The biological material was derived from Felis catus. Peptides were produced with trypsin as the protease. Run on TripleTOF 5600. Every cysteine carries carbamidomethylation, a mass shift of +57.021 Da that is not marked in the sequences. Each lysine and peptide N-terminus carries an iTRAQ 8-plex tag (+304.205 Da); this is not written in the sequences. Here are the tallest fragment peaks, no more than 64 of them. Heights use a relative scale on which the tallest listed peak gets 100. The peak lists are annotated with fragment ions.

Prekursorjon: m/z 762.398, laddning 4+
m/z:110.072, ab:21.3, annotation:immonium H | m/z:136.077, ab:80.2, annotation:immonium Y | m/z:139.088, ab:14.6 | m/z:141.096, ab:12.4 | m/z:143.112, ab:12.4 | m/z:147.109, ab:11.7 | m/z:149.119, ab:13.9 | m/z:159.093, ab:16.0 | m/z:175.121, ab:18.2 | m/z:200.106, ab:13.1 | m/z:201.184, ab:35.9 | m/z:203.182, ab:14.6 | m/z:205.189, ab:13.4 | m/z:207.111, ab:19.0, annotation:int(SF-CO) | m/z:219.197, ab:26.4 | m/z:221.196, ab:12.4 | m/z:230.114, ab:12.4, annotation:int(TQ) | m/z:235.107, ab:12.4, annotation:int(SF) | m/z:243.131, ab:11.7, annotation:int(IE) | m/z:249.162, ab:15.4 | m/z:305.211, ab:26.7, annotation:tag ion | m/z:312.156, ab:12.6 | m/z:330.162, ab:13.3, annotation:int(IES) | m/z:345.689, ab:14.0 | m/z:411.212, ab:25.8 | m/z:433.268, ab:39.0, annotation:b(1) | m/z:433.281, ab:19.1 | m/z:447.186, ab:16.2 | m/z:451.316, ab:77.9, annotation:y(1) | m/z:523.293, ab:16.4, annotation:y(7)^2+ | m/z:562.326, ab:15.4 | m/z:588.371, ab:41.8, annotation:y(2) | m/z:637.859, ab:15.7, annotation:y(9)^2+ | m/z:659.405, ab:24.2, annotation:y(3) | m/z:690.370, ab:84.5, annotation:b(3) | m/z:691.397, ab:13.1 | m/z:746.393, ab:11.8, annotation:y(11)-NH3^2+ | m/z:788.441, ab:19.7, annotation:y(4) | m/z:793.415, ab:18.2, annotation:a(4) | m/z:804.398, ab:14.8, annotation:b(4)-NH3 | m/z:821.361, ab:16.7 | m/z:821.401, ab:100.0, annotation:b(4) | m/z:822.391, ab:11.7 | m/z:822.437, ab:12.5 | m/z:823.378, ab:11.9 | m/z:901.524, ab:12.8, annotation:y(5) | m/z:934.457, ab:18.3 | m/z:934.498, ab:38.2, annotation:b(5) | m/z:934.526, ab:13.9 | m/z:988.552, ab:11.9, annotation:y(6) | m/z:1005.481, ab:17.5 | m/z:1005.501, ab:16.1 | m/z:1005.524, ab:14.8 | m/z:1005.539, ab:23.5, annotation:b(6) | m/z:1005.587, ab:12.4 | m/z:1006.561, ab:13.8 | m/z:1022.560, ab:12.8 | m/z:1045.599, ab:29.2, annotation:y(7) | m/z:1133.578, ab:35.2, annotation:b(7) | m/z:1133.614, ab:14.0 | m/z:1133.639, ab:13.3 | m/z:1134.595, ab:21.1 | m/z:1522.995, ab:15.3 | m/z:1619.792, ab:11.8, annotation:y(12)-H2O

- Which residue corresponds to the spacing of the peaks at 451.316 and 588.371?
  The interval measures 137.055 and matches histidine (H), residue mass 137.059.

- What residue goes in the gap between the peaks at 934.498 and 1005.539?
  Gap 71.041: alanine (A), residue mass 71.037.

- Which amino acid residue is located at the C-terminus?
  It is lysine (K).

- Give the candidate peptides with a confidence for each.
  QEQMLAQYIESFTQGSIEAHK
Posterior probability: 0.99